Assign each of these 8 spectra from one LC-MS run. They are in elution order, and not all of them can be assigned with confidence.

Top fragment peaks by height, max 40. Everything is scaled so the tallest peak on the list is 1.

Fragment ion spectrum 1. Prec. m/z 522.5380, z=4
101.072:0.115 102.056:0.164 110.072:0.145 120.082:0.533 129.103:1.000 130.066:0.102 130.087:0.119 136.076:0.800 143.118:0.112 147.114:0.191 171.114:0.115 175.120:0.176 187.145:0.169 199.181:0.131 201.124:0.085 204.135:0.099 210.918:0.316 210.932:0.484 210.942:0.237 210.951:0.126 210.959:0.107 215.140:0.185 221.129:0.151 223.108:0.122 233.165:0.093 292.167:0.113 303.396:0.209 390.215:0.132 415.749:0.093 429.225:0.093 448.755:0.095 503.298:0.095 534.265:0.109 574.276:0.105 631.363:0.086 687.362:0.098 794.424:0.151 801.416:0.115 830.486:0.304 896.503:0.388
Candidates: {"KHYLEEVYKPPAQLWGK with an M+1 precursor": 0.90}
Mods: none
Elemental formula: C100H148N24O25
Calculated monoisotopic mass: 2085.1047 Da
Annotated peaks:
101.072:0.115[imm. Q] 102.056:0.164[imm. E] 110.072:0.145[imm. H] 120.082:0.533[?] 129.103:1.000[y1-H2O] 130.066:0.102[?] 130.087:0.119[y1-NH3] 136.076:0.800[imm. Y] 143.118:0.112[?] 147.114:0.191[y1] 171.114:0.115[?] 175.120:0.176[?] 187.145:0.169[?] 199.181:0.131[?] 201.124:0.085[?] 204.135:0.099[y2] 210.918:0.316[?] 210.932:0.484[?] 210.942:0.237[?] 210.951:0.126[?] 210.959:0.107[?] 215.140:0.185[?] 221.129:0.151[?] 223.108:0.122[?] 233.165:0.093[?] 292.167:0.113[?] 303.396:0.209[?] 390.215:0.132[y3] 415.749:0.093[?] 429.225:0.093[b3] 448.755:0.095[y8++] 503.298:0.095[y4] 534.265:0.109[?] 574.276:0.105[?] 631.363:0.086[y5] 687.362:0.098[?] 794.424:0.151[?] 801.416:0.115[?] 830.486:0.304[?] 896.503:0.388[y8]

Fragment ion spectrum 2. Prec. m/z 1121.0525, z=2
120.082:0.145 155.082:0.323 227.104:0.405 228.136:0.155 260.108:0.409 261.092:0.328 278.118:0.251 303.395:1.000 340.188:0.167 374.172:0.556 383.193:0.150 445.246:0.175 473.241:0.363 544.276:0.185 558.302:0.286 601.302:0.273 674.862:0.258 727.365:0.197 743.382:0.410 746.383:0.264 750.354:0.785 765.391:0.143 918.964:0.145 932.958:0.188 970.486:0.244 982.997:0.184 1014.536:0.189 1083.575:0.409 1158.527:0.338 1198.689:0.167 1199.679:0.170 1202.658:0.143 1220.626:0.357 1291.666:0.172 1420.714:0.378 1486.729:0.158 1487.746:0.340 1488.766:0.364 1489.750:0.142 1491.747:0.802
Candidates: {"GPIDTDKTAAIHAEAPEFVQM": 0.99}
Mods: none
Elemental formula: C98H153N25O33S
Calculated monoisotopic mass: 2240.0783 Da
Precursor mass error: +5.4 ppm
Protein match: ATP synthase subunit beta, mitochondrial (ATPsynbeta, Q05825)
Protein's organism: Drosophila melanogaster
Cleavage: one end was not made by the enzyme
Annotated peaks:
120.082:0.145[imm. F] 155.082:0.323[b2] 227.104:0.405[internal PE] 228.136:0.155[internal VQ] 260.108:0.409[y2-H2O] 261.092:0.328[y2-NH3] 278.118:0.251[y2] 303.395:1.000[?] 340.188:0.167[?] 374.172:0.556[internal PEF] 383.193:0.150[b4] 445.246:0.175[?] 473.241:0.363[internal PEFV] 544.276:0.185[?] 558.302:0.286[?] 601.302:0.273[internal PEFVQ] 674.862:0.258[?] 727.365:0.197[b7] 743.382:0.410[?] 746.383:0.264[b15++] 750.354:0.785[y6] 765.391:0.143[?] 918.964:0.145[?] 932.958:0.188[b18++] 970.486:0.244[b10] 982.997:0.184[?] 1014.536:0.189[?] 1083.575:0.409[b11] 1158.527:0.338[y10] 1198.689:0.167[?] 1199.679:0.170[?] 1202.658:0.143[?] 1220.626:0.357[b12] 1291.666:0.172[b13] 1420.714:0.378[b14] 1486.729:0.158[?] 1487.746:0.340[?] 1488.766:0.364[?] 1489.750:0.142[?] 1491.747:0.802[b15]

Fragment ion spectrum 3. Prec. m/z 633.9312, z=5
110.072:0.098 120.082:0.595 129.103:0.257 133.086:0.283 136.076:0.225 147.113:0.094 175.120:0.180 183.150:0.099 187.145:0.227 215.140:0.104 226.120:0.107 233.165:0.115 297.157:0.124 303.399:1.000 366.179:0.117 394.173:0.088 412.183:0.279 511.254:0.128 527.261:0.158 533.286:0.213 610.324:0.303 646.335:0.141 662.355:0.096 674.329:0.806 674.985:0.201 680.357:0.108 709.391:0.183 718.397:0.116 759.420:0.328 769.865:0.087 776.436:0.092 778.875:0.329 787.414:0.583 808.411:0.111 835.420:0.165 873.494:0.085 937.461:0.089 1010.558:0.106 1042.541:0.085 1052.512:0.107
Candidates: {"REPSGFLPGAADVVVIGGGSAGC(cam)HTLYHLAR with an M+1 precursor": 0.90}
Mods: carbamidomethylation on C23
Elemental formula: C139H218N42O41S
Calculated monoisotopic mass: 3163.5985 Da
Annotated peaks:
110.072:0.098[imm. H] 120.082:0.595[imm. F] 129.103:0.257[?] 133.086:0.283[?] 136.076:0.225[imm. Y] 147.113:0.094[?] 175.120:0.180[y1] 183.150:0.099[?] 187.145:0.227[internal TL-CO] 215.140:0.104[internal TL] 226.120:0.107[internal PGA] 233.165:0.115[?] 297.157:0.124[internal PGAA] 303.399:1.000[?] 366.179:0.117[b3-NH3] 394.173:0.088[?] 412.183:0.279[internal PGAAD] 511.254:0.128[internal PGAADV] 527.261:0.158[b5] 533.286:0.213[b11-H2O++] 610.324:0.303[?] 646.335:0.141[a6] 662.355:0.096[?] 674.329:0.806[b6] 674.985:0.201[?] 680.357:0.108[?] 709.391:0.183[?] 718.397:0.116[?] 759.420:0.328[a7] 769.865:0.087[y15-H2O++] 776.436:0.092[?] 778.875:0.329[y15++] 787.414:0.583[b7] 808.411:0.111[?] 835.420:0.165[y16++] 873.494:0.085[y7] 937.461:0.089[?] 1010.558:0.106[y8] 1042.541:0.085[?] 1052.512:0.107[?]

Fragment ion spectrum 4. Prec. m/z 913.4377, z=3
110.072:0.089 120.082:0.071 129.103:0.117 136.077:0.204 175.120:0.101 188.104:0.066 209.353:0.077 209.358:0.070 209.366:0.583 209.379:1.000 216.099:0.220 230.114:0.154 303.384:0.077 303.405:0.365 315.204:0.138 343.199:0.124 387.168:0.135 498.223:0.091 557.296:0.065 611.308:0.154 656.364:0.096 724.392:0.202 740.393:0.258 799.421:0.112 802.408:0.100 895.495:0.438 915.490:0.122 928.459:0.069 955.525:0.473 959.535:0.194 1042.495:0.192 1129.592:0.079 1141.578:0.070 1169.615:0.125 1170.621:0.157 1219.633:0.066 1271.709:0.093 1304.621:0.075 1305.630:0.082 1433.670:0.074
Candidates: {"NTVQQNEDIYVEYVNGMPHMTVR with an M+1 precursor": 0.85}
Mods: none
Elemental formula: C117H181N33O39S2
Calculated monoisotopic mass: 2736.2636 Da
Protein match: Isoform 2 of Calcium uniporter protein, mitochondrial (MCU, Q8IQ70-2)
Protein's organism: Drosophila melanogaster
Annotated peaks:
110.072:0.089[imm. H] 120.082:0.071[?] 129.103:0.117[?] 136.077:0.204[imm. Y] 175.120:0.101[y1] 188.104:0.066[a2] 209.353:0.077[?] 209.358:0.070[?] 209.366:0.583[?] 209.379:1.000[?] 216.099:0.220[b2] 230.114:0.154[?] 303.384:0.077[?] 303.405:0.365[?] 315.204:0.138[?] 343.199:0.124[?] 387.168:0.135[?] 498.223:0.091[?] 557.296:0.065[?] 611.308:0.154[?] 656.364:0.096[?] 724.392:0.202[?] 740.393:0.258[y6] 799.421:0.112[?] 802.408:0.100[?] 895.495:0.438[?] 915.490:0.122[?] 928.459:0.069[y8] 955.525:0.473[?] 959.535:0.194[?] 1042.495:0.192[b9] 1129.592:0.079[?] 1141.578:0.070[y10] 1169.615:0.125[?] 1170.621:0.157[?] 1219.633:0.066[?] 1271.709:0.093[?] 1304.621:0.075[b11] 1305.630:0.082[b11 isotope] 1433.670:0.074[b12]

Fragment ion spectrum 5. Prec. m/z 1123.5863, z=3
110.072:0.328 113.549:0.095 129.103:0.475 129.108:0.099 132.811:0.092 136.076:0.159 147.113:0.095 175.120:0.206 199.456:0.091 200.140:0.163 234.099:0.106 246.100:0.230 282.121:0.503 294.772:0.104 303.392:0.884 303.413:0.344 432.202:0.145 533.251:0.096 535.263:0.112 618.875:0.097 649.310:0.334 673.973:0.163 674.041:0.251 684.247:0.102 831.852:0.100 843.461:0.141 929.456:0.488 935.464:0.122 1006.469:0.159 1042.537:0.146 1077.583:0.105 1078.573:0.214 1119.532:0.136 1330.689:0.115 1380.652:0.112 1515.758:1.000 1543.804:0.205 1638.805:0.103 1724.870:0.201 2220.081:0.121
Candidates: {"GSHPGVTAN(deam)LNVSYIAAAKPGELIEIDC(cam)NTVR with an M+1 precursor": 0.70, "GSHPGVTANLNVSYIAAAKPGELIEIDC(cam)NTVR with an M+2 precursor": 0.15}
Protein match: CG16985 protein (BcDNA:RE30174, Q9VZZ6)
Protein's organism: Drosophila melanogaster
Annotated peaks (top candidate):
110.072:0.328[imm. H] 113.549:0.095[?] 129.103:0.475[?] 129.108:0.099[?] 132.811:0.092[?] 136.076:0.159[imm. Y] 147.113:0.095[?] 175.120:0.206[y1] 199.456:0.091[?] 200.140:0.163[internal AK] 234.099:0.106[?] 246.100:0.230[?] 282.121:0.503[b3] 294.772:0.104[?] 303.392:0.884[?] 303.413:0.344[?] 432.202:0.145[?] 533.251:0.096[?] 535.263:0.112[b6] 618.875:0.097[?] 649.310:0.334[y5] 673.973:0.163[?] 674.041:0.251[?] 684.247:0.102[?] 831.852:0.100[?] 843.461:0.141[?] 929.456:0.488[?] 935.464:0.122[b10] 1006.469:0.159[y8] 1042.537:0.146[?] 1077.583:0.105[?] 1078.573:0.214[?] 1119.532:0.136[?] 1330.689:0.115[?] 1380.652:0.112[b14-H2O] 1515.758:1.000[y13] 1543.804:0.205[y29++] 1638.805:0.103[?] 1724.870:0.201[b18] 2220.081:0.121[?]

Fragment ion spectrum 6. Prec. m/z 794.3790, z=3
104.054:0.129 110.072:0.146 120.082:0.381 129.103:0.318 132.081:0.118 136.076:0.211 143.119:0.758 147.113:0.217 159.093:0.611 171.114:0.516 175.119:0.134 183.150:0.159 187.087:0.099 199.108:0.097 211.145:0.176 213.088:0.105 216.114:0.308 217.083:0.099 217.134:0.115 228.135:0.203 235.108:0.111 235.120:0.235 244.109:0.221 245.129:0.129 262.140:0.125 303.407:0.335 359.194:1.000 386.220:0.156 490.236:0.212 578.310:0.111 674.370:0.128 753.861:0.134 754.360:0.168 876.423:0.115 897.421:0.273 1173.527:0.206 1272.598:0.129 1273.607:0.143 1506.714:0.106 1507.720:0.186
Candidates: {"VAGWDTPFPHVFEPFYMPDK with an M+1 precursor": 0.99}
Mods: none
Elemental formula: C116H154N24O29S
Calculated monoisotopic mass: 2379.1034 Da
Annotated peaks:
104.054:0.129[imm. M] 110.072:0.146[imm. H] 120.082:0.381[imm. F] 129.103:0.318[y1-H2O] 132.081:0.118[?] 136.076:0.211[imm. Y] 143.119:0.758[a2] 147.113:0.217[y1] 159.093:0.611[imm. W] 171.114:0.516[b2] 175.119:0.134[?] 183.150:0.159[?] 187.087:0.099[?] 199.108:0.097[internal TP] 211.145:0.176[?] 213.088:0.105[internal PD] 216.114:0.308[internal GW-CO] 217.083:0.099[internal DT] 217.134:0.115[internal PF-CO] 228.135:0.203[b3] 235.108:0.111[?] 235.120:0.235[internal PH] 244.109:0.221[internal GW] 245.129:0.129[internal PF] 262.140:0.125[y2] 303.407:0.335[?] 359.194:1.000[y3] 386.220:0.156[?] 490.236:0.212[y4] 578.310:0.111[internal PFPHV] 674.370:0.128[?] 753.861:0.134[y12++] 754.360:0.168[y12++ isotope] 876.423:0.115[?] 897.421:0.273[y7] 1173.527:0.206[y9] 1272.598:0.129[y10] 1273.607:0.143[y10 isotope] 1506.714:0.106[y12] 1507.720:0.186[y12 isotope]

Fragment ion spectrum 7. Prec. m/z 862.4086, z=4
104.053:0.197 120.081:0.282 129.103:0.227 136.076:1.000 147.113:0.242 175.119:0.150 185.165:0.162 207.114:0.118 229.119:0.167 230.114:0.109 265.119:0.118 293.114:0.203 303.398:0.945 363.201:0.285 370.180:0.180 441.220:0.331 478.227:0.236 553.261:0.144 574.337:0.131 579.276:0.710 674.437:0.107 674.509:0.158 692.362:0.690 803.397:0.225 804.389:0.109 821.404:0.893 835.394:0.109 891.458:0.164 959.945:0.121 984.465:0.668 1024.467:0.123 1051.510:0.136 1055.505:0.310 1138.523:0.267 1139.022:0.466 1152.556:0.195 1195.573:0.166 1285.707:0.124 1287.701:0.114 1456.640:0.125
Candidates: {"TSDFEKLPDKPGDEELDMLDLAYELTDTSR with an M+3 precursor": 0.90}
Mods: none
Elemental formula: C148H231N35O57S
Calculated monoisotopic mass: 3442.5974 Da
Protein match: Adrenodoxin-like protein 2, mitochondrial (Fdx2, Q8SZA8)
Protein's organism: Drosophila melanogaster
Annotated peaks:
104.053:0.197[imm. M] 120.081:0.282[imm. F] 129.103:0.227[?] 136.076:1.000[imm. Y] 147.113:0.242[?] 175.119:0.150[y1] 185.165:0.162[?] 207.114:0.118[?] 229.119:0.167[internal LD] 230.114:0.109[?] 265.119:0.118[internal YE-CO] 293.114:0.203[internal YE] 303.398:0.945[?] 363.201:0.285[y3] 370.180:0.180[?] 441.220:0.331[?] 478.227:0.236[y4] 553.261:0.144[?] 574.337:0.131[?] 579.276:0.710[y5] 674.437:0.107[?] 674.509:0.158[?] 692.362:0.690[y6] 803.397:0.225[b7-H2O] 804.389:0.109[y21+++] 821.404:0.893[b7] 835.394:0.109[?] 891.458:0.164[?] 959.945:0.121[?] 984.465:0.668[y8] 1024.467:0.123[b18++] 1051.510:0.136[?] 1055.505:0.310[y9] 1138.523:0.267[b20++] 1139.022:0.466[b20++ isotope] 1152.556:0.195[?] 1195.573:0.166[?] 1285.707:0.124[?] 1287.701:0.114[?] 1456.640:0.125[?]

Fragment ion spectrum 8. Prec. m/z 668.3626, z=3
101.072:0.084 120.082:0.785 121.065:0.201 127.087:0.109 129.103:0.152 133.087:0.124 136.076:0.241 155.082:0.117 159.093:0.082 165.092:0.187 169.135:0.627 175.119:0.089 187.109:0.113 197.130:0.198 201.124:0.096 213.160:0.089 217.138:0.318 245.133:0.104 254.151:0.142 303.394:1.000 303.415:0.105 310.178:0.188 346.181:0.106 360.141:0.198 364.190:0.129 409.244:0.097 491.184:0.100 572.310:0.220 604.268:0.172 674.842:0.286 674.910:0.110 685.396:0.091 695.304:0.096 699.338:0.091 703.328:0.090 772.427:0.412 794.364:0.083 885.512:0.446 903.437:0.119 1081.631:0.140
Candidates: {"IMTEEIFGPVLSIYVYK with an M+1 precursor": 0.99}
Mods: none
Elemental formula: C96H148N18O26S
Calculated monoisotopic mass: 2001.0533 Da
Protein match: Multifunctional fusion protein (P5CDh1, Q8T3P0)
Protein's organism: Drosophila melanogaster
Annotated peaks:
101.072:0.084[?] 120.082:0.785[imm. F] 121.065:0.201[?] 127.087:0.109[internal GP-CO] 129.103:0.152[y1-H2O] 133.087:0.124[?] 136.076:0.241[imm. Y] 155.082:0.117[internal GP] 159.093:0.082[?] 165.092:0.187[?] 169.135:0.627[internal PV-CO] 175.119:0.089[?] 187.109:0.113[?] 197.130:0.198[internal PV] 201.124:0.096[internal LS] 213.160:0.089[internal VL] 217.138:0.318[a2] 245.133:0.104[b2] 254.151:0.142[internal GPV] 303.394:1.000[?] 303.415:0.105[?] 310.178:0.188[y2] 346.181:0.106[b3] 360.141:0.198[internal TEE] 364.190:0.129[internal SIY] 409.244:0.097[y3] 491.184:0.100[internal MTEE] 572.310:0.220[y4] 604.268:0.172[b5] 674.842:0.286[?] 674.910:0.110[?] 685.396:0.091[y5] 695.304:0.096[?] 699.338:0.091[b6-H2O] 703.328:0.090[?] 772.427:0.412[y6] 794.364:0.083[?] 885.512:0.446[y7] 903.437:0.119[b8-H2O] 1081.631:0.140[y9]

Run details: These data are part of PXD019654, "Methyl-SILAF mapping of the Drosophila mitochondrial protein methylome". Sample: Drosophila melanogaster. The peptides come from proteins digested with trypsin. Fragmentation was carried out by HCD.